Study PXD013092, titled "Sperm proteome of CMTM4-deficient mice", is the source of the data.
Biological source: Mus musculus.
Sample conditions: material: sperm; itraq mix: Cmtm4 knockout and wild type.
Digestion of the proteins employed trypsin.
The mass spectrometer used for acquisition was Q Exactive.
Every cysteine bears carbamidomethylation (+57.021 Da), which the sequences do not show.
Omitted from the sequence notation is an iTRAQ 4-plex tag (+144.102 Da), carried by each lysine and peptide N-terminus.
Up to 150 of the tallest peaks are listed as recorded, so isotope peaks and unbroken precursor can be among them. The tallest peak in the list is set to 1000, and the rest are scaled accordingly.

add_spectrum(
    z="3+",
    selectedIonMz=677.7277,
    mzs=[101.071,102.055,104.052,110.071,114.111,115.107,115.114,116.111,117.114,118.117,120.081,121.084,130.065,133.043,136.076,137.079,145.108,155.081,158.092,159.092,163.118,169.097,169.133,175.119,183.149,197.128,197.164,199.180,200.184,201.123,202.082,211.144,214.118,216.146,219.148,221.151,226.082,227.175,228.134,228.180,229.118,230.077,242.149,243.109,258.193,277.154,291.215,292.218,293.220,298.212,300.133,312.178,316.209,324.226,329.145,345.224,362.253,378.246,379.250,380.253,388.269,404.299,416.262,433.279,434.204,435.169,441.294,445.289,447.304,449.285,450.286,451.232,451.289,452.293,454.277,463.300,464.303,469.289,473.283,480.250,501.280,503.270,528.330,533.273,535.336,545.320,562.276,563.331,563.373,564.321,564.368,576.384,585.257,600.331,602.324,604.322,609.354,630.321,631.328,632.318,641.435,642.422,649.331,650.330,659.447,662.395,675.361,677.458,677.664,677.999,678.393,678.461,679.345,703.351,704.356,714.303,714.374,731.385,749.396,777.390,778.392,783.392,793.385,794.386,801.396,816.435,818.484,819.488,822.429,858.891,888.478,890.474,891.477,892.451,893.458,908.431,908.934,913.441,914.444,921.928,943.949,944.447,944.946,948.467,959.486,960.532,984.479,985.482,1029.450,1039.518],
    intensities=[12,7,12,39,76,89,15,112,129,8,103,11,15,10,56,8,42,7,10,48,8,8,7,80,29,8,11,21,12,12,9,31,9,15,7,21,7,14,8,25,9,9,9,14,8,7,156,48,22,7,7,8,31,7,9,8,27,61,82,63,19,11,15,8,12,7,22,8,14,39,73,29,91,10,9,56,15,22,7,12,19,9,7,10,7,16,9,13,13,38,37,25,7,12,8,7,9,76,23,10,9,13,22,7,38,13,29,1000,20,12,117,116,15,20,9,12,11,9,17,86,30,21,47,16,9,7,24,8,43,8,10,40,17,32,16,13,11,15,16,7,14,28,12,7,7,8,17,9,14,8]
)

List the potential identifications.
DLQEFIPLINQITAK
ID confidence: 99%

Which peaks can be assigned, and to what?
{"291.215": "y1", "362.253": "y2", "463.300": "y3", "576.384": "y4", "818.484": "y6", "501.280": "b3", "630.321": "b4", "777.390": "b5", "890.474": "b6", "445.289": "y3-H2O", "345.224": "a2", "473.283": "a3", "602.324": "a4", "749.396": "a5", "324.226": "int. IPL", "101.071": "imm. Q", "102.055": "imm. E", "120.081": "imm. F", "145.108": "tag ion", "114.111": "tag reporter", "115.107": "tag reporter", "115.114": "tag reporter", "116.111": "tag reporter", "117.114": "tag reporter", "118.117": "tag reporter 13C", "121.084": "imm. F 13C", "292.218": "y1 13C", "293.220": "y1 13C2", "464.303": "y3 13C", "631.328": "b4 13C", "778.392": "b5 13C", "819.488": "y6 13C", "891.477": "b6 13C"}

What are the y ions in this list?
y1, y2, y3, y4 and y6.

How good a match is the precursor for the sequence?
theoretical_mz=677.7291; error=-2.1 ppm.

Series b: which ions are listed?
b3, b4, b5 and b6.

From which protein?
Exportin-T (Xpot, Q9CRT8), residues 739 to 753.